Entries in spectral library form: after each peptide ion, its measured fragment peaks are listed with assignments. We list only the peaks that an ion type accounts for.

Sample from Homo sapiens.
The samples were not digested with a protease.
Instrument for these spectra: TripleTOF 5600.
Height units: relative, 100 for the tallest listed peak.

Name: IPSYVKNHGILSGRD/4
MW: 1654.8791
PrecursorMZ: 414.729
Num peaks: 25
273.114 2 y2-NH3
330.145 1 y3-NH3
347.164 3 y3
348.154 1 internal PSY
434.199 10 y4
498.773 3 b9 2+
547.286 16 y5
642.350 1 y6-H2O
660.372 3 y6
717.405 9 y7
718.420 1 y7 13C
854.456 2 y8
968.482 3 y9
1096.584 3 y10
1109.622 3 b10
1178.615 2 y11-NH3
1195.665 2 y11
1341.708 2 y12-NH3
1358.726 5 y12
1428.734 1 y13-NH3
1445.749 7 y13
1524.805 3 y14-H2O
1525.787 5 y14-NH3
1542.809 80 y14
1655.885 100 precursor
Certainty: 99%

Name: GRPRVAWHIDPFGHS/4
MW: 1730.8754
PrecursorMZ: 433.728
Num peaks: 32
110.069 11 H immonium
120.083 1 F immonium
195.088 3 internal GH
197.103 4 b2-NH3
214.126 1 b2
225.097 2 y2-H2O
243.107 3 y2
282.118 3 y3-H2O
300.129 5 y3
302.146 1 internal PFG
324.140 1 internal WH
342.151 2 internal FGH
429.473 2 precursor-NH3 4+
439.208 2 internal PFGH
447.205 2 y4
472.256 1 b8-NH3 2+
526.241 7 y5-H2O
544.257 19 y5
545.269 2 y5 13C
549.335 1 b5-NH3
620.354 2 b6-NH3
637.394 2 b6
659.275 2 y6
795.478 5 a7
806.436 2 b7-NH3
823.473 4 b7
932.535 35 a8
960.555 43 b8
1073.596 2 b9
1188.639 51 b10
1285.683 2 b11
1731.881 100 precursor
Certainty: 99%

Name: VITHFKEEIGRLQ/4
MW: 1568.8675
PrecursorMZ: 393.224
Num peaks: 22
110.071 11 H immonium
185.166 6 a2
260.157 2 y2
327.213 2 internal IGR
386.181 5 internal THF
399.241 2 y3-NH3
473.285 14 y4
586.370 6 y5
697.393 1 y6-H2O
703.392 3 b12-H2O 2+
715.408 4 y6
826.448 1 y7-H2O
844.456 4 y7
972.541 4 y8
1102.601 2 y9-NH3
1119.631 2 y9
1256.671 7 y10
1340.701 2 y11-NH3
1357.727 24 y11
1452.795 6 y12-H2O
1470.798 29 y12
1569.873 100 precursor
Certainty: 99%

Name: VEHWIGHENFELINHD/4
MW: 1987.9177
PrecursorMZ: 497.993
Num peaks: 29
110.071 56 H immonium
120.079 44 F immonium
195.089 15 internal GH
253.092 12 y2-H2O
267.108 19 internal EH
271.104 49 y2
308.172 5 internal IGH
324.133 9 internal GHE
324.148 7 internal HW
348.169 9 b3-H2O
366.178 26 b3
368.117 20 y3-NH3
385.148 58 y3
430.212 6 b7 2+
481.205 13 y4-NH3
611.308 37 y5
689.796 12 b11 2+
722.346 7 y6-H2O
722.364 8 b6
740.362 7 y6
988.464 27 b8
1102.515 68 b9
1221.570 23 a10
1249.549 18 y10-H2O
1249.576 54 b10
1350.611 5 a11
1361.595 11 b11-NH3
1378.609 100 b11
1491.696 17 b12
Certainty: 99%

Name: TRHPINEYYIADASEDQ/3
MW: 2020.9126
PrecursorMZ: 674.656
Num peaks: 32
147.071 42 y1
245.069 22 y2-NH3
258.161 10 b2
262.105 37 y2
373.137 13 y3-H2O
395.215 25 b3
403.145 11 internal DASE
424.721 42 b7 2+
478.179 10 y4
492.257 12 b4
506.262 22 b8 2+
577.354 28 a5
587.780 33 b9 2+
605.347 12 b5
679.857 13 b11 2+
719.412 23 b6
735.296 12 y7
772.903 10 b13 2+
848.443 19 b7
938.419 15 b16 2+
983.510 27 a8
1011.502 24 b8
1146.577 30 a9
1174.560 100 b9
1287.657 59 b10
1358.709 39 b11
1473.740 89 b12
1544.744 65 b13
1613.771 26 b14-H2O
1631.790 30 b14
1742.812 14 b15-H2O
1760.825 35 b15
Certainty: 99%